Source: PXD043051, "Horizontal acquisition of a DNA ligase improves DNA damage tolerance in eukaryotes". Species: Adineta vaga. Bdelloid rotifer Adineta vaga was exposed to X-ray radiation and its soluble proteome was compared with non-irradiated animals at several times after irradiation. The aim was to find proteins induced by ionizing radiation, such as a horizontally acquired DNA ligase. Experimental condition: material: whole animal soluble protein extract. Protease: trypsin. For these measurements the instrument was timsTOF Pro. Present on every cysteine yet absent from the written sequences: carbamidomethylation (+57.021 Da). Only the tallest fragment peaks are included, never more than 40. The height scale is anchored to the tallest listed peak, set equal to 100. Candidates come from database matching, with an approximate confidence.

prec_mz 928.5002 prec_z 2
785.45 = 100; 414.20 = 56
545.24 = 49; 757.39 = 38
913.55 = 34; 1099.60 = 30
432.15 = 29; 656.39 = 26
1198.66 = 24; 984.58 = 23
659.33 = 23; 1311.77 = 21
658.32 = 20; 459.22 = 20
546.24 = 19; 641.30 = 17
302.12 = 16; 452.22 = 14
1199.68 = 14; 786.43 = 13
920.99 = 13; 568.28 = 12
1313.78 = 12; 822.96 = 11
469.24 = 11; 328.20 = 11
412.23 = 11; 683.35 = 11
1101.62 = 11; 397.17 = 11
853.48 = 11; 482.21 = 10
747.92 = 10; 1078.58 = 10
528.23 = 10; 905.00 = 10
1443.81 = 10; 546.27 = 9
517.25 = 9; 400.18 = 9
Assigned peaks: 785.45 is y7; 913.55 is y8; 984.58 is y9; 1099.60 is y10; 1198.66 is y11; 1311.77 is y12; 656.39 is y12^2; 414.20 is b4; 545.24 is b5; 658.32 is b6; 757.39 is b7; 328.20 is y3-H2O; 397.17 is b4-NH3; 641.30 is b6-NH3; 517.25 is a5; 459.22 is internal-MIVD
Proposed peptide: ANDIMIVDAKPQTIQAK [probable, 90%]
Mods: none | Elemental formula: C80H138N22O26S | Matched intensity: 61% | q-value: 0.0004 | Source protein: DDHD domain-containing protein (XAT740_LOCUS24484, A0A814XAD1) | Precursor neutral mass: 1854.986 Da | Order taken from the database: A1-I4, P11-K17